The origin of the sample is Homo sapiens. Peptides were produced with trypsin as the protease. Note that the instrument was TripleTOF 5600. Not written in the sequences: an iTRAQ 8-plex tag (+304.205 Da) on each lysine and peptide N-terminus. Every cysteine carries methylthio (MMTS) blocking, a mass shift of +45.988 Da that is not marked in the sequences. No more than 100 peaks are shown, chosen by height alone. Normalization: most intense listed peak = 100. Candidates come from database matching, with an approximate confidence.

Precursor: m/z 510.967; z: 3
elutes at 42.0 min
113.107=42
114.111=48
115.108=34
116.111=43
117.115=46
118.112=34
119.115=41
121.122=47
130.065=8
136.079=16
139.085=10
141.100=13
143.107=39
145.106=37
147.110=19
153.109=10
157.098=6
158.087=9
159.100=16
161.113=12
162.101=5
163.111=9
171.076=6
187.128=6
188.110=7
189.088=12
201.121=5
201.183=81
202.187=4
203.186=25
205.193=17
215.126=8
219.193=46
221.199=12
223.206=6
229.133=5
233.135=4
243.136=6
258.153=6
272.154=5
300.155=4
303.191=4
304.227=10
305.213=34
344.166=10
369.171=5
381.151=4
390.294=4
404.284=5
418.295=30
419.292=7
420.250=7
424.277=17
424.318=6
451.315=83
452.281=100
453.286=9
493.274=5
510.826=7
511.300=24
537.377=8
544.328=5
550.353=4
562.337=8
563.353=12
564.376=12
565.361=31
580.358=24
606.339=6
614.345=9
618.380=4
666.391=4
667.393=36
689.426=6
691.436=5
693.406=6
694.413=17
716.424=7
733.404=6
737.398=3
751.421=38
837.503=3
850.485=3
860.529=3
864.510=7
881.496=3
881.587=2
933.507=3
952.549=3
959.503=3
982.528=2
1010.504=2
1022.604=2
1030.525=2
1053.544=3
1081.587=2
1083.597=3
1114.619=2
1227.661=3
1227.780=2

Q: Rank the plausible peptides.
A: FIEGISEK, probability 0.90

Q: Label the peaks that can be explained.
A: tag reporter (113.107); tag reporter (114.111); tag reporter (115.108); tag reporter (116.111); tag reporter (117.115); tag reporter (118.112); tag reporter (119.115); tag reporter (121.122); int. IEG (300.155); cleaved tag (305.213); a1 (424.277); y1 (451.315); b1 (452.281); b1 13C (453.286); a2 (537.377); y2-H2O (562.337); b2 (565.361); y2 (580.358); y3 (667.393); b3 (694.413); b4-H2O (733.404); b4 (751.421); y5 (837.503); b5 (864.510)

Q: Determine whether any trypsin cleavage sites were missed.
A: No.

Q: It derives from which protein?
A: RNA cytidine acetyltransferase (NAT10, Q9H0A0), residues 267 to 274.

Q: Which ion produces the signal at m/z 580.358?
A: The ion y2 accounts for m/z 580.358: the last 2 residues (EK), charge 1+.